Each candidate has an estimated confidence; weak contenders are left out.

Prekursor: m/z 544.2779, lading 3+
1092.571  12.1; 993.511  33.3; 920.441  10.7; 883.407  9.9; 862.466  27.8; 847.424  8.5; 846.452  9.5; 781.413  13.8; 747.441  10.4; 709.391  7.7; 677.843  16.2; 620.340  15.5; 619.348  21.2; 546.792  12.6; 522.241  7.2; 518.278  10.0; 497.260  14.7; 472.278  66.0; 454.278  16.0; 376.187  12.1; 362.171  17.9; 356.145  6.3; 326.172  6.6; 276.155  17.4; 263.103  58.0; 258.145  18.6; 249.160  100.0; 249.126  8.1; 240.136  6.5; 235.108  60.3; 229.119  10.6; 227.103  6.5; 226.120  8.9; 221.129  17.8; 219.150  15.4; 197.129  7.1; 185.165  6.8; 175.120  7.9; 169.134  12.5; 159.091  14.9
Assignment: YIDFVMDKFPVEK
Match probability: 0.99
Modifications: none | Bond coverage: 8 of 12 | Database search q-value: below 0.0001 | Residues the ladder does not order: Y1-I2, D3-F4, P10-V11, E12-K13
Peak annotations:
PV-CO internal: 169.134
PV internal: 197.129
ID internal: 229.119
DF-CO internal: 235.108
a2: 249.160
y2-H2O: 258.145
DF internal: 263.103
y2: 276.155
PVE internal: 326.172
DFV internal: 362.171
IDF internal: 376.187
y4: 472.278
y8^2: 497.260
MDKF internal: 522.241
y9^2: 546.792
y5: 619.348
y11^2: 677.843
y6: 747.441
y7: 862.466
y8: 993.511
y9: 1092.571

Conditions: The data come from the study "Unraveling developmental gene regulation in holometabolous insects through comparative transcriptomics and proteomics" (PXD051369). The biological material was derived from Bombyx mori. Recorded for this sample: material: whole animal; time: pupa, day 3 post-pupation; stage: pupa. Digested with trypsin. Precursors were fragmented using HCD; instrument: Orbitrap Exploris 480.